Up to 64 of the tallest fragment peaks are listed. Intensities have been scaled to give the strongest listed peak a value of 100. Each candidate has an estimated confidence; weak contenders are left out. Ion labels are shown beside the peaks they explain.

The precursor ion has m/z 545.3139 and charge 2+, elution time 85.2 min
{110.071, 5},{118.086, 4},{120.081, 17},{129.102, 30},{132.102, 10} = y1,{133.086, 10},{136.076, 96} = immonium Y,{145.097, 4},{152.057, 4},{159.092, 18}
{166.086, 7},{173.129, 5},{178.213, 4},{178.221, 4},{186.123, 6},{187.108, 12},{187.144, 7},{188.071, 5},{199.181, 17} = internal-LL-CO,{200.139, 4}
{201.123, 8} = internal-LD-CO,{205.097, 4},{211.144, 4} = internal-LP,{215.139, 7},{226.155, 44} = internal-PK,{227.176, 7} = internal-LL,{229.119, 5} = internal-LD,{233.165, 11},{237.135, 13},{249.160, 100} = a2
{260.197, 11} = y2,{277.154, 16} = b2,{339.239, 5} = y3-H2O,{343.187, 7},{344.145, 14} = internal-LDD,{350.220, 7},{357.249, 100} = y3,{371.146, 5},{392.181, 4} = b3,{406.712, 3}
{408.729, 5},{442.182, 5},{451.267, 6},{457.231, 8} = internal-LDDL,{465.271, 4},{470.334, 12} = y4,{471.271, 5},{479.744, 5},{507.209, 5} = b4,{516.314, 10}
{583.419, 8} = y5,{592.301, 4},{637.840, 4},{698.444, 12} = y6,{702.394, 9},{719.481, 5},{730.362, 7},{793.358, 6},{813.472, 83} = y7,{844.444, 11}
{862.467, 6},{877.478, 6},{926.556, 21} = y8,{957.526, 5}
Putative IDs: {"YLDDLLPKL": "99%"}
Mods: none
Theoretical neutral mass: 1088.6118 Da
Explained intensity: 66%
Bond coverage: 8 of 8
Source protein: Ubiquitin-protein ligase E3B (UBE3B, Q7Z3V4)
Residues: 487-495
Organism: Homo sapiens
Precursor neutral mass: 1088.613 Da
Residues whose order the peaks leave open: none

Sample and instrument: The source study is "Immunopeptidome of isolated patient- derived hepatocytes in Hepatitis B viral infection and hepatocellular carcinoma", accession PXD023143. Biological source: Homo sapiens. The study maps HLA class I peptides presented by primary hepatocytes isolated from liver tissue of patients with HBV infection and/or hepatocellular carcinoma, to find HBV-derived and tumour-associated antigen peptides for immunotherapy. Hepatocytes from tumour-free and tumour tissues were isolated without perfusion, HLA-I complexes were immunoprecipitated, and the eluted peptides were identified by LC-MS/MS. Conditions of this sample: extract: HLA-I bound peptides (immunoprecipitation). No enzymatic digestion preceded the measurement of these peptides. Instrument: Orbitrap Fusion Lumos (fragmentation by HCD).